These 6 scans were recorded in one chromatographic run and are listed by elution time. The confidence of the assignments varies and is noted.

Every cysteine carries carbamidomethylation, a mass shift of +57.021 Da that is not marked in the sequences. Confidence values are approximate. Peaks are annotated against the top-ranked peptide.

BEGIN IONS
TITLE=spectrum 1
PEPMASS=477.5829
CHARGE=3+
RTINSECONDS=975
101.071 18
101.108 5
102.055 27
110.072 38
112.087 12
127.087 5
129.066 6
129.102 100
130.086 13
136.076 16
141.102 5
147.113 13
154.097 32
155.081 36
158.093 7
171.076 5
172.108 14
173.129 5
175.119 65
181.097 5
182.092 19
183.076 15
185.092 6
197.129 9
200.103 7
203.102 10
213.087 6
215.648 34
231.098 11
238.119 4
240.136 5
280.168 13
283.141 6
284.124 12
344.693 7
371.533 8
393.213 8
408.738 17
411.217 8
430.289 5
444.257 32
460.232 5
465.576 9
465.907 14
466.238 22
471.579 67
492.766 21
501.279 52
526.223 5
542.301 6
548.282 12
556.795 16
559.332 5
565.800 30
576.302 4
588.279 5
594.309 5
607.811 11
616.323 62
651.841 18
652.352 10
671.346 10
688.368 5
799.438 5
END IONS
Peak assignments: 175.119 is y1, 430.289 is y3, 215.648 is y3++, 559.332 is y4, 280.168 is y4++, 688.368 is y5, 344.693 is y5++, 408.738 is y6++, 444.257 is y7++, 501.279 is y8++, 565.800 is y9++, 616.323 is y10++, 411.217 is y10+++, 651.841 is y11++, 200.103 is b2, 158.093 is y1-NH3, 542.301 is y4-NH3, 671.346 is y5-NH3, 799.438 is y6-NH3, 492.766 is y8-NH3++, 556.795 is y9-H2O++, 607.811 is y10-NH3++, 182.092 is b2-H2O, 183.076 is b2-NH3, 283.141 is b3-H2O, 284.124 is b3-NH3, 526.223 is b5-H2O, 101.071 is a1, 172.108 is a2, 471.579 is precursor-H2O+++, 203.102 is internal TE-CO, 213.087 is internal TE-H2O, 231.098 is internal TE, 101.108 is Imm-K, 102.055 is Imm-E, 112.087 is Imm-R-NH3
Peptide matches:
1. QATENAKEEVRR: very strong, 99%

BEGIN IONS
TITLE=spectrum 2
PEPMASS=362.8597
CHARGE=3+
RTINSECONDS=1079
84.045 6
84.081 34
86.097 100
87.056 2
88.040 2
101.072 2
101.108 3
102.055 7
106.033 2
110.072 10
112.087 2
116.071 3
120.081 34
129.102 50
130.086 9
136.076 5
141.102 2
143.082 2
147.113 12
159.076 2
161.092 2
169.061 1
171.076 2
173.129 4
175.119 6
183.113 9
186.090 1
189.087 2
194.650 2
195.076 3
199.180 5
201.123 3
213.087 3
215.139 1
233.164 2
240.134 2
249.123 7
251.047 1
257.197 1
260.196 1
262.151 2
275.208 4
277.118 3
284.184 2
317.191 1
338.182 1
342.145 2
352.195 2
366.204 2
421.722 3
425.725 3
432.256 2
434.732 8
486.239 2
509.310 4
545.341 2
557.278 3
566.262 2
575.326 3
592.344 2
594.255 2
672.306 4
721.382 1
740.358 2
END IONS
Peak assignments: 175.119 is y1, 262.151 is y2, 486.239 is y4, 557.278 is y5, 672.306 is y6, 199.180 is a2, 86.097 is Imm-L/I, 88.040 is Imm-D, 110.072 is Imm-H, 112.087 is Imm-R-NH3
Peptide matches:
1. LLSTDASHSR: weak, 60%

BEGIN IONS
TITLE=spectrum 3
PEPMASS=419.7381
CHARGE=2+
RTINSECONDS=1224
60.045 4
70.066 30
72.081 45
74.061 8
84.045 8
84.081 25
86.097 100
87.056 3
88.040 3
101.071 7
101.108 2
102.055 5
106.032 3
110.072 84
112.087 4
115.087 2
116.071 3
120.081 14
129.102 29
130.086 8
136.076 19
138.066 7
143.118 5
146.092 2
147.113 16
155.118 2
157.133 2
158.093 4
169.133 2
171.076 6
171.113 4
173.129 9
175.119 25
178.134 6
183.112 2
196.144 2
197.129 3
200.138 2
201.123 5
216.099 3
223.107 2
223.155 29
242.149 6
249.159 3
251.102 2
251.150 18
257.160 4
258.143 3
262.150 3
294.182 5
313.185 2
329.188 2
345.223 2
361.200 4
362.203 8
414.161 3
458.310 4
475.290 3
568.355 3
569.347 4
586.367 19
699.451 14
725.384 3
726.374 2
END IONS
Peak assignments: 147.113 is y1, 362.203 is y3, 475.290 is y4, 725.384 is y6, 201.123 is b2, 129.102 is y1-H2O, 130.086 is y1-NH3, 257.160 is y2-H2O, 258.143 is y2-NH3, 183.112 is b2-H2O, 173.129 is a2, 60.045 is Imm-S, 84.045 is Imm-Q-NH3, 84.081 is Imm-K-NH3, 86.097 is Imm-L/I, 101.071 is Imm-Q, 101.108 is Imm-K, 136.076 is Imm-Y
Peptide matches:
1. LSYISQK: very strong, 99%
Likely co-fragmented peptide: HLQLAVR (2+, m/z 418.76): 175.119 is y1, 251.150 is b2, 345.223 is y3, 458.310 is y4, 586.367 is y5, 699.451 is y6

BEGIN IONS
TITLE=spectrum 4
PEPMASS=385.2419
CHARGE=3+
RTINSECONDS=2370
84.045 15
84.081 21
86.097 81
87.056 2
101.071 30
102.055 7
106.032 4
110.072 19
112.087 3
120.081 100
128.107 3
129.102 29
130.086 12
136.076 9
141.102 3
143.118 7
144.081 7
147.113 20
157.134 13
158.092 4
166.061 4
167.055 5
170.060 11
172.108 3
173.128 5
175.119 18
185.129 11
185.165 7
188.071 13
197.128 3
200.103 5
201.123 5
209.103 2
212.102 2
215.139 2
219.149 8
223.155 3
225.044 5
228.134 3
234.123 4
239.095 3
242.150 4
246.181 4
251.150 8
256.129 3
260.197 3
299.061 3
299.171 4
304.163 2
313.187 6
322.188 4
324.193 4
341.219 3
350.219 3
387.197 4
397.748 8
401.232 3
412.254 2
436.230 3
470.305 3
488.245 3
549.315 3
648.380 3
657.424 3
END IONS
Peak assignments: 147.113 is y1, 246.181 is y2, 657.424 is y6, 397.748 is y7++, 129.102 is y1-H2O, 130.086 is y1-NH3, 470.305 is y4-NH3, 219.149 is a2, 209.103 is internal HA, 223.155 is internal LH-CO, 228.134 is internal VQ, 242.150 is internal QL, 251.150 is internal LH, 299.171 is internal AVQ, 322.188 is internal LHA, 341.219 is internal VQL, 350.219 is internal VLH, 412.254 is internal AVQL, 436.230 is internal HAVQ, 84.045 is Imm-Q-NH3, 84.081 is Imm-K-NH3, 86.097 is Imm-L/I, 101.071 is Imm-Q, 110.072 is Imm-H, 120.081 is Imm-F
Peptide matches:
1. FVLHAVQLVK: strong, 90%

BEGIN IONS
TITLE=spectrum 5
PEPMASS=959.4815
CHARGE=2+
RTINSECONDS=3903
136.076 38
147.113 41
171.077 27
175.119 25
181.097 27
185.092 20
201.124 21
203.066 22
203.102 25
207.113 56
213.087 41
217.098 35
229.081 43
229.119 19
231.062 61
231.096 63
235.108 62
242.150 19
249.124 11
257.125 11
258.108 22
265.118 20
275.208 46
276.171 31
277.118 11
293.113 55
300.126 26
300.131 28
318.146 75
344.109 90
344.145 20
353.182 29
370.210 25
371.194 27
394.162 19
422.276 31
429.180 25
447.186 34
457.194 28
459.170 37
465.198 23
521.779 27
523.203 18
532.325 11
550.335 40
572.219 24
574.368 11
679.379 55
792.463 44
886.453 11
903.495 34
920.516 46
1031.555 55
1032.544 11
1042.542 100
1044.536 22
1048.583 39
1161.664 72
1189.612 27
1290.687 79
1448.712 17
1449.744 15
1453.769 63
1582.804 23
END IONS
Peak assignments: 147.113 is y1, 275.208 is y2, 422.276 is y3, 550.335 is y4, 679.379 is y5, 792.463 is y6, 920.516 is y7, 1048.583 is y8, 1161.664 is y9, 1453.769 is y11, 1582.804 is y12, 235.108 is b2, 465.198 is b4, 532.325 is y4-H2O, 903.495 is y7-NH3, 1031.555 is y8-NH3, 217.098 is b2-H2O, 318.146 is b3-H2O, 447.186 is b4-H2O, 207.113 is a2, 203.102 is internal TE-CO, 213.087 is internal TE-H2O, 231.096 is internal TE, 242.150 is internal LQ, 257.125 is internal QQ, 258.108 is internal EQ, 265.118 is internal EY-CO, 276.171 is internal FK, 293.113 is internal EY, 353.182 is internal ELQ-H2O, 370.210 is internal LQQ, 371.194 is internal ELQ, 394.162 is internal TEY, 523.203 is internal TEYE, 136.076 is Imm-Y
Peptide matches:
1. FSTEYELQQLEQFKK: very strong, 99%

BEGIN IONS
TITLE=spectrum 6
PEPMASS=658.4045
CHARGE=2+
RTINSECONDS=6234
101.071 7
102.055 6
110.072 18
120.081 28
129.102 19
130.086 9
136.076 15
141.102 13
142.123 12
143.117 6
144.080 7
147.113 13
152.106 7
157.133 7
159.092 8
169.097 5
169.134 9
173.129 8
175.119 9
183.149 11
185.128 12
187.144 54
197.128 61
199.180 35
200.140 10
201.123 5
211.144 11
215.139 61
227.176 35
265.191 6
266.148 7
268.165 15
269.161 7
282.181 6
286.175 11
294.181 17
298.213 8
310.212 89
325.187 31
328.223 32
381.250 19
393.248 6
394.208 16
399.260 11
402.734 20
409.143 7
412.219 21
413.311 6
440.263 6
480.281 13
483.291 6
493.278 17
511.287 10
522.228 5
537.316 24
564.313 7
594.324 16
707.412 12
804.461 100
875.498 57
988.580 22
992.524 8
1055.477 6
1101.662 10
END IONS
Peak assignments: 147.113 is y1, 294.181 is y2, 393.248 is y3, 480.281 is y4, 594.324 is y5, 707.412 is y6, 804.461 is y7, 402.734 is y7++, 875.498 is y8, 988.580 is y9, 1101.662 is y10, 215.139 is b2, 328.223 is b3, 129.102 is y1-H2O, 130.086 is y1-NH3, 197.128 is b2-H2O, 310.212 is b3-H2O, 187.144 is a2, 141.102 is internal AP-CO, 157.133 is internal LA-CO, 169.097 is internal AP, 183.149 is internal PL-CO, 185.128 is internal LA, 199.180 is internal LL-CO, 211.144 is internal PL, 227.176 is internal LL, 282.181 is internal LAP, 298.213 is internal LLA, 325.187 is internal PLN, 399.260 is internal TLLA, 412.219 is internal PLNS, 511.287 is internal PLNSV, 120.081 is Imm-F
Peptide matches:
1. LTLLAPLNSVFK: very strong, 99%

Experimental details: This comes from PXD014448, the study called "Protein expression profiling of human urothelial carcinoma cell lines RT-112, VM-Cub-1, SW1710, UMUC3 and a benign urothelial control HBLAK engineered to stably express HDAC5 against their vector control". The sample was taken from Homo sapiens. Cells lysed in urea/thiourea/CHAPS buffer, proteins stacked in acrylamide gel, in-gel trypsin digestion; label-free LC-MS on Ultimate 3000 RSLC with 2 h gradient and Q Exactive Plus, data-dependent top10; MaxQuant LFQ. Recorded for this sample: strain: HBLAK; material: cultured cells; genotype: empty vector control; health: benign urothelial; medium: CnT-Prime epithelial culture medium. For digestion, trypsin was used. Fragmentation by HCD.